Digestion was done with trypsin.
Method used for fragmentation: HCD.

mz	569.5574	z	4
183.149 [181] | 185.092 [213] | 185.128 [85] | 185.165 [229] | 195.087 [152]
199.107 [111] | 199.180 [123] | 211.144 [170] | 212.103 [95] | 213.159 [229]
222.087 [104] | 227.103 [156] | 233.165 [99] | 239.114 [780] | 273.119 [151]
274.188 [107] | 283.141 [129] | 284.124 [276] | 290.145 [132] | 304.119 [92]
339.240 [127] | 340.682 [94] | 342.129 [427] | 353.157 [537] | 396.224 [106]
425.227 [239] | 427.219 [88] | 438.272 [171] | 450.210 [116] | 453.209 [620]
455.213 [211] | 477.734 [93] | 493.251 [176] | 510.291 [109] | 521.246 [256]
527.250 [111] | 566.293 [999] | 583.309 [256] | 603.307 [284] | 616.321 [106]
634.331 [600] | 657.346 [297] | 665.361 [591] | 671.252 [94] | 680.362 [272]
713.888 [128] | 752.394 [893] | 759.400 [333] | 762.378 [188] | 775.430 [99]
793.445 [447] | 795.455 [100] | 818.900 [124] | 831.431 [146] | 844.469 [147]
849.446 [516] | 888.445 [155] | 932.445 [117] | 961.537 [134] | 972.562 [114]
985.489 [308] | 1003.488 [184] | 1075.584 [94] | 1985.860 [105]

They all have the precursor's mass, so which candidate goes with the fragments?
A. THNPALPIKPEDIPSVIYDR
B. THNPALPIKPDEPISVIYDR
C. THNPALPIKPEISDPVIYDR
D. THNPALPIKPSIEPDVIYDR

Final answer: A, THNPALPIKPEDIPSVIYDR.

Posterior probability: 0.99
Marked peaks: 290.145 y2 | 453.209 y3 | 566.293 y4 | 665.361 y5 | 752.394 y6 | 849.446 y7 | 425.227 y7 2+ | 239.114 b2 | 353.157 b3 | 450.210 b4 | 521.246 b5 | 634.331 b6 | 844.469 b8 | 972.562 b9 | 657.346 b12 2+ | 713.888 b13 2+ | 273.119 y2-NH3 | 831.431 y7-H2O | 616.321 b6-H2O | 493.251 a5 | 183.149 int(LP-CO) | 185.092 int(PS) | 185.128 int(AL) | 185.165 int(VI-CO) | 199.107 int(PE-CO) | 211.144 int(LP) | 212.103 int(NP) | 213.159 int(VI) | 227.103 int(PE) | 283.141 int(NPA) | 339.240 int(PIK) | 342.129 int(PED) | 396.224 int(NPAL) | 455.213 int(PEDI) | 680.362 int(PIKPED)